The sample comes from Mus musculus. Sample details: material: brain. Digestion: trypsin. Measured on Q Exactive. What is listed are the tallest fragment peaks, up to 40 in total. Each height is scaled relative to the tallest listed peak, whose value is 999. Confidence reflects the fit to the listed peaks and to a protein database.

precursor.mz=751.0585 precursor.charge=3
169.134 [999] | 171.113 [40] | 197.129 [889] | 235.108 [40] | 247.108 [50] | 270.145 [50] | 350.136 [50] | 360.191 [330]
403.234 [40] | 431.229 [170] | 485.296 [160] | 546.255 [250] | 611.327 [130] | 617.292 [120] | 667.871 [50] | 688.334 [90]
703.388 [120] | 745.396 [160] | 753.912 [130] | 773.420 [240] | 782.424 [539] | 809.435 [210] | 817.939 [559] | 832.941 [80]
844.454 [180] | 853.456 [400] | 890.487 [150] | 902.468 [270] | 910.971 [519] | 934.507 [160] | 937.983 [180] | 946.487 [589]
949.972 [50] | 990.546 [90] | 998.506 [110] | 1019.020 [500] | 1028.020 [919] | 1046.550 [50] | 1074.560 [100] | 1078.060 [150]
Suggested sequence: PVYADAAGTALPAARPEDGRPR
P(correct): 99%
Precursor error: +1.4 ppm | Intensity explained: 87% | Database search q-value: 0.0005 | Protein match: BTB/POZ domain-containing protein 17 (Btbd17, Q9DB72) | Residues: 371-392 | Precursor neutral mass: 2250.154 Da | Order not fixed by the main ion series: P1-V2, P12-D18, G19-R22
Peak assignments: [(169.134, "a2"), (1028.020, "y20^2"), (197.129, "b2"), (946.487, "y19^2"), (817.939, "y16^2"), (782.424, "y15^2"), (910.971, "y18^2"), (1019.020, "y20-H2O^2"), (853.456, "y17^2"), (360.191, "b3"), (902.468, "y18-NH3^2"), (546.255, "b5"), (773.420, "y15-H2O^2"), (809.435, "y16-NH3^2"), (844.454, "y17-H2O^2"), (937.983, "y19-NH3^2"), (431.229, "b4"), (485.296, "y4"), (611.327, "y11^2"), (753.912, "y14^2"), (617.292, "b6"), (703.388, "y13^2"), (688.334, "b7"), (350.136, "int YAD"), (667.871, "y12^2"), (235.108, "int YA"), (403.234, "a4")]